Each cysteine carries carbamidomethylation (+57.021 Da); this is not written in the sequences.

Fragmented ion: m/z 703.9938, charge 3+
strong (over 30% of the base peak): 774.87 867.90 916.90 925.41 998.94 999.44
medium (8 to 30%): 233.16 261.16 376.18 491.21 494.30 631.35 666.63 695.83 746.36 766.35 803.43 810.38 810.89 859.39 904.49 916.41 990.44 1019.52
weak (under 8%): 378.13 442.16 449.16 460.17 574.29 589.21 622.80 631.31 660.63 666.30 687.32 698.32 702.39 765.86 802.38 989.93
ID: IFDDAGTENQDTTAHSFLK
Est. probability: 99%
Mods: none; Calculated mass: 2108.9651 Da; Precursor error: -2.6 ppm; Intensity explained: 96%; Protein match: Uracil phosphoribosyltransferase (BB050_01568, A0A1G5BYE0); Protein positions: 58-76; Precursor neutral mass: 2108.960 Da; Stretches of unproven order: S16-K19
Assignments:
ion	m/z
a2	233.16
b2	261.16
b3	376.18
int FDD	378.13
int FDDA	449.16
b4	491.21
y4	494.30
y10^2+	574.29
y11-17^2+	622.80
y11^2+	631.31
y5	631.35
y18^3+	666.30
y18^3+ isotope	666.63
y12-17^2+	687.32
y12^2+	695.83
precursor-17^3+	698.32
y6	702.39
y13^2+	746.36
y14-18^2+	765.86
y14-17^2+	766.35
y14^2+	774.87
y7	803.43
y15^2+	810.38
y15^2+ isotope	810.89
y16-17^2+	859.39
y16^2+	867.90
y8	904.49
y17-18^2+	916.41
b17-18^2+	916.90
y17^2+	925.41
y18-18^2+	989.93
y18-17^2+	990.44
y18^2+	998.94
y18^2+ isotope	999.44
y9	1019.52

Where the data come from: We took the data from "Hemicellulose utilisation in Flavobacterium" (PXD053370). Biological source: Flavobacterium sp. F52. Sample details: material: whole cells; medium: minimal A medium with glucose. The protease here was trypsin. Analysis was carried out on Orbitrap Fusion.